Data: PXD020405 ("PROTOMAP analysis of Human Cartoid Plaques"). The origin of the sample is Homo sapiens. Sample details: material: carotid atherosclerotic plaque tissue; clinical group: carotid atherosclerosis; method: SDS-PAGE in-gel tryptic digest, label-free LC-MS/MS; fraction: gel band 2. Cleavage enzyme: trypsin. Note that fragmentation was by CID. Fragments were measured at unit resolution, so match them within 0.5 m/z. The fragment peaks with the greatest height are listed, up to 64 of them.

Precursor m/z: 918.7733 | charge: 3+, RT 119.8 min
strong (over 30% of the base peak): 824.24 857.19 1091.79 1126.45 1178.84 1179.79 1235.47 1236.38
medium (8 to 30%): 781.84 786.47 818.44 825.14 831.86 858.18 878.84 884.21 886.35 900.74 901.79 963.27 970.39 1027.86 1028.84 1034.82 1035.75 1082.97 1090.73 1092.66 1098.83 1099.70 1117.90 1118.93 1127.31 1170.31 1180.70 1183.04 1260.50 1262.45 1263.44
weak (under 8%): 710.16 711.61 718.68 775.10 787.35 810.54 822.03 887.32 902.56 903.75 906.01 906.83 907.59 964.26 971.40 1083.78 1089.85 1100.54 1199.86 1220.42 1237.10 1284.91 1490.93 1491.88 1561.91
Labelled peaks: y12++ at 711.61, y15++ at 906.01, y16++ at 963.27, y17++ at 1034.82, y18++ at 1098.83, y19++ at 1178.84, y20++ at 1235.47, y21++ at 1284.91, y21+++ at 857.19, b10+ at 1220.42, b21++ at 1262.45, y14++ or b14++ at 824.24
Call: VSVLC[+57.0215]QE[+14.0157]NYLIQEGEEITC[+57.0215]KDGR, leaning or VSVLC[+57.0215]QENYLIQE[+14.0157]GEEITC[+57.0215]KDGR, doubtful
Too few site-determining ions to place the modification firmly.
Neutral mass: 2753.298 Da